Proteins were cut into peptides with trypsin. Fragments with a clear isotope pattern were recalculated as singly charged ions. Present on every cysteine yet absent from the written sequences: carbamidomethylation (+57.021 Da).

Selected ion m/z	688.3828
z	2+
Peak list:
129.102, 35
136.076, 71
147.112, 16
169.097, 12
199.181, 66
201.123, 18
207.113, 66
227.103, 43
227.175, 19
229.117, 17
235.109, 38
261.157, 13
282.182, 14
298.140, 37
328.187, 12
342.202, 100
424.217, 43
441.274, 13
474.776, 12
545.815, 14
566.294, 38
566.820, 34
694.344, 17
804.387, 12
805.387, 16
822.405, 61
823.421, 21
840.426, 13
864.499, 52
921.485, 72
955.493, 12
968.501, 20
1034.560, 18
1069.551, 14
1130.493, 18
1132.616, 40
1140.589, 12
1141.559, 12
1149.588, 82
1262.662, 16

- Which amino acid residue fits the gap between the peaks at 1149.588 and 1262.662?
  Difference 113.074, in line with leucine or isoleucine (L/I) (residue mass 113.084).

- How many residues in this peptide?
  The peptide is 12 residues long.

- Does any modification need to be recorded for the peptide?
  Yes, this peptide has deamidation on N3.

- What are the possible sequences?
  ILN[Deamidated]LVQQAANYK
How sure: 99%
Alternatives: -

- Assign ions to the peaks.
  129.102: y1-H2O
136.076: immonium Y
147.112: y1
199.181: a2
201.123: internal LN[Deamidated]-CO
227.175: b2
229.117: internal LN[Deamidated]
328.187: internal N[Deamidated]LV
342.202: b3
424.217: y3
566.294: y5
694.344: y6
805.387: y7-NH3
822.405: y7
921.485: y8
1034.560: y9
1149.588: y10
1262.662: y11

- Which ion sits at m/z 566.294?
  m/z 566.294 represents y5, namely the last 5 residues (AANYK), charge 1+.

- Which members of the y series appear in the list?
  y1, y3, y5, y6, y7, y8, y9, y10 and y11.